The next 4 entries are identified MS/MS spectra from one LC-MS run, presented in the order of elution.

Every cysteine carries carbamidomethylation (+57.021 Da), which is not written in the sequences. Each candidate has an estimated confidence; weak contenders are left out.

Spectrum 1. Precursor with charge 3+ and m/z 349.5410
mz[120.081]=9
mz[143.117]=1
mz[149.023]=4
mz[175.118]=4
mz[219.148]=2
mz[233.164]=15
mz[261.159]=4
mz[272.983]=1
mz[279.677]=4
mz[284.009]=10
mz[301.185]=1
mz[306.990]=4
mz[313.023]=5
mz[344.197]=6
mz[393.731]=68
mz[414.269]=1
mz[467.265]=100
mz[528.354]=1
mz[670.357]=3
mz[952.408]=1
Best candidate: IFVENLRR
Est. probability: 0.99
Theoretical neutral mass: 1045.6033 Da; Precursor error: -2.0 ppm; Share of listed intensity explained: 87%; Protein match: IQ motif and ubiquitin-like domain-containing protein (IQUB, Q8NA54); Species: Homo sapiens
Fragment annotation:
ion	m/z
y7^2	467.265
y6^2	393.731
a2	233.164
immonium F	120.081
y5^2	344.197
y1	175.118
y4^2	279.677
b2	261.159
y5-NH3	670.357

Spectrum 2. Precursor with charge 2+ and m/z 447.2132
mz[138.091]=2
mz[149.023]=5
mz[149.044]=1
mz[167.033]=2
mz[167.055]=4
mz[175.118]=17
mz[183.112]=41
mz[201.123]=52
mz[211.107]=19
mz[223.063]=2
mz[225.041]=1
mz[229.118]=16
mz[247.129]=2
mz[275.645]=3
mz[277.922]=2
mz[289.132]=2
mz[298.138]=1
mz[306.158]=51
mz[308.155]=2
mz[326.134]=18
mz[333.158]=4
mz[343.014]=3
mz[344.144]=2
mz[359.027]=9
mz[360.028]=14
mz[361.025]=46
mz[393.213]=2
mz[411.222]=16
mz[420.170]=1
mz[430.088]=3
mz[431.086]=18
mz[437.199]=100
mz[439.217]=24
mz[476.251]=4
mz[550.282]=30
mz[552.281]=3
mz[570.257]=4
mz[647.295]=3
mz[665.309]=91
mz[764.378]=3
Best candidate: EVDLMMR
Est. probability: 0.99
Theoretical neutral mass: 892.4147 Da; Precursor error: -3.1 ppm; Share of listed intensity explained: 71%; Protein match: IQ motif and ubiquitin-like domain-containing protein (IQUB, Q8NA54); Species: Homo sapiens
Fragment annotation:
ion	m/z
y3	437.199
y5	665.309
a2	201.123
y2	306.158
y4	550.282
b4-H2O	439.217
b2-H2O	211.107
b3-H2O	326.134
y1	175.118
b2	229.118
y5^2	333.158
b5-H2O	570.257
y4^2	275.645
y5-H2O	647.295
y6	764.378
b3	344.144
y2-NH3	289.132
y3-NH3	420.170

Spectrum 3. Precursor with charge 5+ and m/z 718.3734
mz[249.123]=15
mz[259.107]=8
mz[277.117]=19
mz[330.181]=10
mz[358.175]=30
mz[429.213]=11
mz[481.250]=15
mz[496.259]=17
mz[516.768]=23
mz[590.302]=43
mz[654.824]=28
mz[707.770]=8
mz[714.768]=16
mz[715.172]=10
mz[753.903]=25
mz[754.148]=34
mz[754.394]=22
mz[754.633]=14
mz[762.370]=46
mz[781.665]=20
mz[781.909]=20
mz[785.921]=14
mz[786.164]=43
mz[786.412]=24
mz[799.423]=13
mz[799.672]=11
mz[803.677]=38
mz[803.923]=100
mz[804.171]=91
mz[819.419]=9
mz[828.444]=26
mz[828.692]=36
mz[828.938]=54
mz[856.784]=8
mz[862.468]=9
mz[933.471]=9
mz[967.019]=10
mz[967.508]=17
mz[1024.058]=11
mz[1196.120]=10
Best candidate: EFVAQNNTVQIKHVIQTLSQEFALSQHPHSR via the M+1 peak
Est. probability: 0.90
Theoretical neutral mass: 3585.8441 Da; Share of listed intensity explained: 34%; Protein match: Protein VAC14 homolog (VAC14, Q08AM6); Species: Homo sapiens
Fragment annotation:
ion	m/z
y13^2	762.370
y10^2	590.302
b3-H2O	358.175
y11^2	654.824
y9^2	516.768
b2	277.117
b17-NH3^2	967.508
y4	496.259
precursor-NH3^5	714.768
y8^2	481.250
a2	249.123
b4-H2O	429.213
b18-NH3^2	1024.058
b21-NH3^2	1196.120
b17-H2O^2	967.019
y16^2	933.471
b2-H2O	259.107

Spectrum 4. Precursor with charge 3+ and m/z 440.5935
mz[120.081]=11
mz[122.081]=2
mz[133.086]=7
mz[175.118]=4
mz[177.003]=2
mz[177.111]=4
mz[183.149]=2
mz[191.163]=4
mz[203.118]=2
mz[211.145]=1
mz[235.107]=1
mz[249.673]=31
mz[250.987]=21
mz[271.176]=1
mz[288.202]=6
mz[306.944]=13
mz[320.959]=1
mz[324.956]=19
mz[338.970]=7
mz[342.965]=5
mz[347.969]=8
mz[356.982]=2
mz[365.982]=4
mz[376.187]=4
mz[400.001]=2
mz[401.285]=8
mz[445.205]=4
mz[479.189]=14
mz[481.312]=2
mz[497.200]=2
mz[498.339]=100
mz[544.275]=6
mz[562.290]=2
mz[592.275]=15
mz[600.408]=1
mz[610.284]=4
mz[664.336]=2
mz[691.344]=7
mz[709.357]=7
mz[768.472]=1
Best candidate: FDLVSFIPLLR
Est. probability: 0.99
Theoretical neutral mass: 1318.7649 Da; Precursor error: -4.7 ppm; Share of listed intensity explained: 57%; Protein match: Protein VAC14 homolog (VAC14, Q08AM6); Species: Homo sapiens
Fragment annotation:
ion	m/z
y4	498.339
y4^2	249.673
immonium F	120.081
y3	401.285
b6-H2O	691.344
b6	709.357
b5-H2O	544.275
y2	288.202
y1	175.118
b3	376.187
b5	562.290
int IP-CO	183.149
y4-NH3	481.312
int IP	211.145
a2	235.107
y2-NH3	271.176

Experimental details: Sample species: Homo sapiens. Peptides were produced with trypsin as the protease. Peptide fragmentation: HCD.